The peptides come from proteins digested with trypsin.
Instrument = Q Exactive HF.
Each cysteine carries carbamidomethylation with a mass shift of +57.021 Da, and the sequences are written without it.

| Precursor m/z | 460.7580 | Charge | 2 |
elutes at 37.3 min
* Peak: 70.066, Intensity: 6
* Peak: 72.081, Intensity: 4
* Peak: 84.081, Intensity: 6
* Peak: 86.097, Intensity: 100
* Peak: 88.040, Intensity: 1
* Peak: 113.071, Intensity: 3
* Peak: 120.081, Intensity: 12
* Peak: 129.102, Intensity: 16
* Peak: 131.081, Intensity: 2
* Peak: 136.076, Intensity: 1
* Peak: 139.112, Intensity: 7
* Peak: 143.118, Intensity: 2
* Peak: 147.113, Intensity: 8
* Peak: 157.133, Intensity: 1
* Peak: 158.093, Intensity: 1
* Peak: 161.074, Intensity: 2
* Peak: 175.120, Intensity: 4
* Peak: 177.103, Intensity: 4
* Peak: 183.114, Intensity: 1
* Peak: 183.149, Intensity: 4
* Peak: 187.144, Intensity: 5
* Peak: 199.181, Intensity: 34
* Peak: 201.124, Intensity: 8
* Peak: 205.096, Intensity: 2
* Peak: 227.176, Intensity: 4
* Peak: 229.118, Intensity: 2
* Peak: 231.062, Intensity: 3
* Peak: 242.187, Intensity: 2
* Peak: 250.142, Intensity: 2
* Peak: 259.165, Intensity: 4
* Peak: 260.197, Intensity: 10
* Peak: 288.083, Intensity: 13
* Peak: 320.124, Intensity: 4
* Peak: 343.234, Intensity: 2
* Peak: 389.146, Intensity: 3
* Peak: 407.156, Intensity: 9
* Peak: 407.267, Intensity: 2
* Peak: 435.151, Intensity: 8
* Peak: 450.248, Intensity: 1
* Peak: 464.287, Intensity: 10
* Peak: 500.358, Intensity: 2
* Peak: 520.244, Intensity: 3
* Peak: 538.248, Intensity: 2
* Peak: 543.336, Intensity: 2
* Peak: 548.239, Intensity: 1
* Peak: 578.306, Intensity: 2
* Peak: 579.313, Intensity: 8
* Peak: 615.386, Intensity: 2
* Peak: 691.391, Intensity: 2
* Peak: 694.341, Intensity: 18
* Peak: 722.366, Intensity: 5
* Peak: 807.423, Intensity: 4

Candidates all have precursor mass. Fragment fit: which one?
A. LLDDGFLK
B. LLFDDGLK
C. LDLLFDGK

The peptide is LLDDGFLK (A). Series b and y, matched ions: 8 for A, 5 for B and 4 for C.

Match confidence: 0.99
Fragment assignments: {"immonium L/I": 86.097, "a2": 199.181, "y6": 694.341, "y1-H2O": 129.102, "int(DDG)": 288.083, "immonium F": 120.081, "y2": 260.197, "y4": 464.287, "int(LD-CO)": 201.124, "y5": 579.313, "int(DDGF)": 435.151, "y1": 147.113, "immonium K-NH3": 84.081, "y7": 807.423, "int(DGF)": 320.124, "b2": 227.176, "int(GF-CO)": 177.103, "int(DD)": 231.062, "int(LD)": 229.118, "y2-H2O": 242.187, "y3": 407.267, "int(GF)": 205.096, "immonium D": 88.040}